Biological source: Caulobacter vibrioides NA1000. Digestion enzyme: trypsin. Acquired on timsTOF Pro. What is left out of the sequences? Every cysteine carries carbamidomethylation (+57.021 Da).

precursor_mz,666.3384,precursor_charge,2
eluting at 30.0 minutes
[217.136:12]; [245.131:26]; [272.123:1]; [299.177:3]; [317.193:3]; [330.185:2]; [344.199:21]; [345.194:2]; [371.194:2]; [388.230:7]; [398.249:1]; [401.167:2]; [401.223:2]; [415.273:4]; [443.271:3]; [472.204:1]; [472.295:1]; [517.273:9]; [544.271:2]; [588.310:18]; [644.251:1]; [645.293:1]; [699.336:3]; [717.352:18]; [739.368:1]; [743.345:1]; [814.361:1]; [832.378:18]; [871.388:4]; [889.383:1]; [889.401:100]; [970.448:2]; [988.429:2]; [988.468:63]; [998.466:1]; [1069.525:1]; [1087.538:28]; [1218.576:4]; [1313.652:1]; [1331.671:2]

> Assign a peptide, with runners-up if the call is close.
LMVVGDEAEAAAR
Probability correct: 99%
Could also be: nothing close

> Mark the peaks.
217.136  a2
245.131  b2
272.123  int(VGD)
317.193  y3
330.185  int(MVV)
344.199  b3
371.194  int(VVGD)
388.230  y4
401.167  int(VGDE)
415.273  a4
443.271  b4
517.273  y5
544.271  y11^2+
588.310  y6
699.336  y7-18
717.352  y7
814.361  y8-18
832.378  y8
871.388  y9-18
889.401  y9
988.468  y10
1069.525  y11-18
1087.538  y11
1218.576  y12

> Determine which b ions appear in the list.
b2, b3 and b4.

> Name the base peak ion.
You are looking at y9 at m/z 889.401, which corresponds to the last 9 residues (GDEAEAAAR), charge 1+.

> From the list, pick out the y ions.
y3, y4, y5, y6, y7, y8, y9, y10, y11 and y12.